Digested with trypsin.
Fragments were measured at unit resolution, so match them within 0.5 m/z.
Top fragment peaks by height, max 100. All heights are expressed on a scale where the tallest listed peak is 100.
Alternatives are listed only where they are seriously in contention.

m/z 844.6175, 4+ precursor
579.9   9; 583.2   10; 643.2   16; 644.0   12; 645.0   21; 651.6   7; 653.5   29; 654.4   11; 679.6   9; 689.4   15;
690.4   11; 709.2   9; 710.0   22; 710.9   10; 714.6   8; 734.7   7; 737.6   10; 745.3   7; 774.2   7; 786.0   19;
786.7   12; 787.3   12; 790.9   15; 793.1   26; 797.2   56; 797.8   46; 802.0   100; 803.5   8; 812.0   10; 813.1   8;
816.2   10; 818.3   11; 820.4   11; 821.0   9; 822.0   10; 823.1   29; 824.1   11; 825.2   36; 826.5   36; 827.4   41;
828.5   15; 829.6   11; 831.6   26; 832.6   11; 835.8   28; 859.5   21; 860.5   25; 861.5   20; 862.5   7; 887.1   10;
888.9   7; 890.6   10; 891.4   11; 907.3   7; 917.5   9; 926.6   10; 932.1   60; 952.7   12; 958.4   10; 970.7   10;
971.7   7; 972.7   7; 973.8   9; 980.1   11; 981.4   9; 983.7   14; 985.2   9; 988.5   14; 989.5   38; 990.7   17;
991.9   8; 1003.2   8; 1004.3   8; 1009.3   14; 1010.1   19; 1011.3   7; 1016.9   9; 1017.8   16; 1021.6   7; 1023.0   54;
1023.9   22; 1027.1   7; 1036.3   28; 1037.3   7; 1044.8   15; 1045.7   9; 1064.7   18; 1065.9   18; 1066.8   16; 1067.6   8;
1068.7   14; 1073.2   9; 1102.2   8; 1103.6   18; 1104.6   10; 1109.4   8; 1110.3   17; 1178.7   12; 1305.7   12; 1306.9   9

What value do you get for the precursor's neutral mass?
3374.441 Da, from (m/z − 1.00728) × 4.

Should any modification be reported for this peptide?
Yes, it is modified: carbamidomethylation on C29.

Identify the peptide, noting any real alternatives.
ATHTGDHWDHSLNGENWEGKDGAGNPWVC(+57.02)K
Conf.: 99%
Other contenders: nothing close

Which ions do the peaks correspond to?
  689.4 y5
  803.5 y6 +N
  860.5 y7 +G
  988.5 y9 +GA
  1103.6 y10 +D
  859.5 y15++
  952.7 y17++ +GE
  1109.4 y20++ +SLN
  932.1 y24+++
  989.5 y26+++ +GD
  1023.0 y27+++ +T
  1102.2 y29+++ +TH
  583.2 b6
  579.9 b10++
  887.1 b16++
  980.1 b17++ +W
  1073.2 b19++ +EG
  1104.6 y10 isotope